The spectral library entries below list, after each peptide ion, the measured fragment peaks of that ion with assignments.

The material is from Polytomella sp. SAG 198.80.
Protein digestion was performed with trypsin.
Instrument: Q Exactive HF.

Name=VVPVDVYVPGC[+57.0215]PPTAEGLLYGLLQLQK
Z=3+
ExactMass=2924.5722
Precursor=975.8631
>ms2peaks
* 169.133 | 11 VP-CO internal
* 197.128 | 14 VP internal
* 242.149 | 26 LQ internal
* 258.145 | 21 y2-NH3
* 263.138 | 10 VY internal
* 275.169 | 21 y2
* 278.150 | 13
* 284.198 | 10 GLL internal
* 287.115 | 23
* 296.172 | 38
* 312.155 | 128 PVD internal
* 315.111 | 53 PGC[+57.0215] internal
* 334.177 | 12 LYG internal
* 349.186 | 14
* 362.207 | 23 VYV internal
* 367.195 | 19 PPTA internal
* 370.207 | 10 QLQ internal
* 378.164 | 23 DVY internal
* 383.227 | 43
* 388.255 | 79 y3
* 411.223 | 165 VPVD internal
* 412.162 | 12 PGC[+57.0215]P internal
* 414.180 | 10 VPGC[+57.0215] internal
* 427.238 | 12
* 447.257 | 16 GLLY internal
* 449.240 | 12
* 461.273 | 32
* 477.232 | 49 VDVY internal
* 483.291 | 12 LQLQ internal
* 496.241 | 103 PPTAE internal
* 499.288 | 66 y4-NH3
* 508.313 | 10
* 510.294 | 61 b5
* 513.246 | 17
* 516.312 | 114 y4
* 525.347 | 14
* 546.290 | 74
* 553.261 | 58 PPTAEG internal
* 556.274 | 37
* 558.311 | 28
* 560.344 | 18
* 565.737 | 13
* 570.287 | 15
* 574.283 | 277 PVDVY internal
* 576.304 | 29
* 583.288 | 32
* 592.255 | 28
* 601.295 | 20
* 609.357 | 51 b6
* 627.353 | 23
* 629.399 | 107 y5
* 638.343 | 26
* 645.353 | 80
* 648.342 | 15
* 655.345 | 53
* 663.285 | 24
* 666.345 | 108
* 673.353 | 488 PVDVYV internal
* 681.298 | 46
* 689.407 | 41
* 696.364 | 24
* 714.376 | 36
* 732.390 | 23
* 742.478 | 56 y6
* 772.422 | 368 b7
* 779.427 | 120
* 799.502 | 450 y7
* 810.339 | 98
* 816.448 | 25
* 822.984 | 26
* 861.983 | 77 y16-H2O++
* 867.365 | 191
* 870.994 | 999 y16++
* 942.492 | 48 y17-NH3++
* 952.456 | 86
* 962.566 | 548 y8
* 966.428 | 34
* 980.447 | 206
* 987.457 | 64
* 999.515 | 40
* 1028.042 | 193 y19++
* 1075.651 | 255 y9
* 1093.527 | 198
* 1112.589 | 145
* 1117.562 | 46
* 1185.598 | 132 b11
* 1188.736 | 75 y10
* 1225.667 | 138
* 1245.754 | 276 y11
* 1256.609 | 52
* 1313.616 | 84
* 1374.784 | 171 y12
* 1445.833 | 142 y13
* 1643.905 | 290 y15
* 1740.986 | 376 y16
Probability correct: 99%

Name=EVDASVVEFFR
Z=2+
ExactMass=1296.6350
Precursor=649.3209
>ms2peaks
* 110.071 | 22
* 120.080 | 109 imm F
* 129.102 | 42
* 136.075 | 31
* 147.112 | 34
* 175.118 | 68 y1
* 176.106 | 35
* 183.112 | 55
* 185.164 | 21
* 201.122 | 125 a2
* 207.111 | 342
* 211.106 | 46 b2-H2O
* 215.138 | 27
* 217.080 | 22
* 221.126 | 56
* 229.116 | 36 b2
* 231.113 | 54
* 235.106 | 103
* 244.164 | 82
* 249.121 | 71
* 260.195 | 29
* 261.156 | 19
* 269.105 | 22
* 301.127 | 35
* 304.159 | 100
* 312.156 | 28
* 322.187 | 26 y2
* 326.132 | 126 b3-H2O
* 327.201 | 26
* 330.164 | 23
* 344.191 | 107
* 360.139 | 25
* 364.150 | 23
* 370.706 | 38
* 373.279 | 34
* 382.188 | 28
* 391.199 | 41
* 396.195 | 37
* 402.705 | 90
* 414.211 | 27
* 424.192 | 26
* 427.218 | 21
* 433.170 | 33
* 436.225 | 19
* 440.285 | 31
* 452.228 | 29 y3-NH3
* 455.211 | 41
* 456.289 | 37
* 466.191 | 39
* 469.254 | 75 y3
* 473.222 | 54
* 484.202 | 49 b5-H2O
* 497.246 | 69
* 502.316 | 36
* 504.282 | 53
* 510.197 | 20
* 517.250 | 24
* 524.228 | 55
* 537.263 | 20
* 542.243 | 65
* 543.789 | 27
* 545.249 | 81
* 555.367 | 28
* 561.249 | 80
* 568.297 | 28
* 575.283 | 28
* 586.300 | 38
* 598.296 | 202 y4
* 603.359 | 265
* 620.778 | 30
* 628.283 | 51
* 630.295 | 50
* 646.289 | 27
* 653.276 | 39
* 655.332 | 45
* 658.333 | 63
* 667.343 | 172
* 668.449 | 27
* 671.279 | 57
* 673.324 | 73
* 692.285 | 64
* 697.361 | 508 y5
* 714.393 | 63
* 718.312 | 44
* 732.411 | 228
* 740.403 | 236
* 761.409 | 81
* 765.355 | 127
* 793.364 | 53
* 796.432 | 321 y6
* 804.400 | 196
* 845.493 | 121
* 871.436 | 205
* 883.458 | 678 y7
* 917.496 | 88
* 932.526 | 396
* 935.438 | 152
* 954.496 | 451 y8
* 1061.563 | 460
* 1069.525 | 999 y9
Probability correct: 99%

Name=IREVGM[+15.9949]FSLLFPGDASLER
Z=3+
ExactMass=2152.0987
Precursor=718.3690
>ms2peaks
* 120.080 | 43 imm F
* 129.102 | 18
* 136.075 | 14
* 173.128 | 13 SL-CO internal
* 175.118 | 33 y1
* 200.138 | 49
* 201.122 | 18 SL internal
* 213.158 | 11
* 215.101 | 10
* 228.133 | 26
* 233.128 | 11
* 286.138 | 39 EVG internal
* 301.186 | 17
* 385.254 | 13
* 399.222 | 20
* 411.222 | 16
* 422.709 | 88 y8++
* 424.173 | 11
* 448.212 | 29
* 459.725 | 51 b8-H2O++
* 468.732 | 18 b8++
* 499.310 | 11
* 504.275 | 17 y4
* 512.286 | 21
* 523.250 | 10
* 548.265 | 14
* 555.318 | 17 b5
* 557.286 | 20
* 563.235 | 19
* 575.310 | 177 y5
* 586.325 | 15
* 593.300 | 24
* 616.286 | 13
* 621.831 | 16
* 638.335 | 16
* 641.278 | 41
* 662.311 | 32
* 666.342 | 17
* 690.336 | 87 y6
* 699.396 | 28
* 702.356 | 72 b6
* 706.381 | 33
* 740.338 | 31
* 747.359 | 208 y7
* 768.330 | 20
* 775.385 | 65
* 784.380 | 27
* 811.462 | 29
* 823.372 | 24
* 827.378 | 55 y8-NH3
* 844.411 | 999 y8
* 849.475 | 171
* 853.400 | 23
* 872.436 | 27
* 894.424 | 47
* 897.991 | 31
* 906.506 | 342
* 918.444 | 124 b8-H2O
* 926.476 | 28
* 936.448 | 142 b8
* 938.450 | 301
* 954.529 | 82
* 957.548 | 49
* 963.043 | 553
* 965.466 | 65
* 985.536 | 89 b9-CH4SO
* 991.476 | 352 y9
* 1021.532 | 79
* 1037.522 | 242
* 1049.537 | 346 b9
* 1070.612 | 81
* 1098.621 | 109 b10-CH4SO
* 1104.557 | 142 y10
* 1134.619 | 59 a10
* 1162.609 | 214 b10
* 1217.671 | 91
Probability correct: 99%

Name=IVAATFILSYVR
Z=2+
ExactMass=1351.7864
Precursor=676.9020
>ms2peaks
* 120.081 | 25 imm F
* 136.075 | 11 imm Y
* 175.119 | 25 y1
* 185.165 | 54 a2
* 201.123 | 44 LS internal
* 213.159 | 43 b2
* 217.133 | 14
* 229.117 | 15
* 284.195 | 33 b3
* 288.203 | 18
* 310.176 | 11
* 338.182 | 12
* 359.171 | 14
* 373.185 | 15
* 385.207 | 10
* 437.253 | 13 y3
* 441.213 | 16
* 458.274 | 16
* 524.283 | 65 y4
* 528.204 | 31
* 531.294 | 14
* 539.226 | 47
* 555.320 | 68
* 602.324 | 25
* 604.344 | 14
* 627.283 | 67
* 637.365 | 115 y5
* 641.291 | 14
* 715.397 | 33
* 740.366 | 51
* 750.450 | 166 y6
* 782.337 | 23
* 848.465 | 123
* 853.460 | 209
* 873.473 | 44
* 897.516 | 258 y7
* 912.466 | 81
* 955.508 | 53
* 998.569 | 338 y8
* 1023.551 | 197
* 1052.587 | 39 y9-NH3
* 1069.598 | 226 y9
* 1122.624 | 248 y10-H2O
* 1140.637 | 999 y10
* 1239.691 | 67 y11
Probability correct: 99%

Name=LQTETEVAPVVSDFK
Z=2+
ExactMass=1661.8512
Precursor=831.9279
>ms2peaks
* 120.080 | 12 imm F
* 129.102 | 29 y1-H2O
* 131.117 | 21
* 136.075 | 16
* 147.112 | 20 y1
* 166.085 | 10
* 175.118 | 28
* 197.127 | 19 PV internal
* 201.122 | 19 EV-CO internal
* 210.024 | 23
* 225.121 | 36 b2-NH3
* 229.116 | 16 EV internal
* 231.096 | 30 TE internal
* 242.148 | 84 b2
* 247.109 | 17
* 268.163 | 16 VAP internal
* 276.165 | 13
* 294.179 | 47 y2
* 296.195 | 19 PVV internal
* 298.173 | 13
* 302.131 | 12 VSD internal
* 303.891 | 11
* 314.133 | 11 TET-H2O internal
* 325.184 | 22 b3-H2O
* 326.173 | 22 b3-NH3
* 330.163 | 18 TEV internal
* 332.142 | 17 TET internal
* 343.191 | 40 b3
* 352.046 | 19
* 358.158 | 14
* 367.233 | 17 VAPV internal
* 369.134 | 11
* 370.052 | 21
* 392.168 | 12
* 401.200 | 18 TEVA internal
* 409.204 | 31 y3
* 417.242 | 28
* 425.166 | 29
* 427.219 | 24
* 433.193 | 11
* 441.200 | 19
* 443.172 | 29
* 454.226 | 20 b4-H2O
* 461.179 | 22
* 469.123 | 29
* 472.237 | 17 b4
* 496.235 | 163 y4
* 498.256 | 88 PVVSD internal
* 526.278 | 22
* 530.245 | 18
* 532.253 | 20
* 534.175 | 19
* 538.262 | 22
* 542.243 | 31
* 551.278 | 19
* 554.205 | 29
* 556.261 | 19 b5-NH3
* 560.263 | 33
* 569.290 | 39
* 586.331 | 28
* 595.304 | 173 y5
* 645.316 | 27 PVVSDF internal
* 652.293 | 29
* 657.313 | 26
* 666.313 | 33
* 674.834 | 41
* 676.304 | 45
* 688.353 | 32
* 728.330 | 34
* 739.362 | 46
* 741.348 | 29
* 773.403 | 70
* 791.424 | 999 y7
* 805.357 | 43
* 814.411 | 48
* 862.461 | 599 y8
* 880.407 | 165
* 961.528 | 335 y9
* 968.398 | 85
* 979.486 | 94
* 1020.475 | 53
* 1024.437 | 54
* 1040.511 | 60
* 1051.437 | 86
* 1080.518 | 150
* 1090.556 | 205
* 1123.538 | 82
* 1191.611 | 459 y11
* 1320.646 | 231 y12
* 1348.638 | 212
* 1421.697 | 348 y13
Probability correct: 99%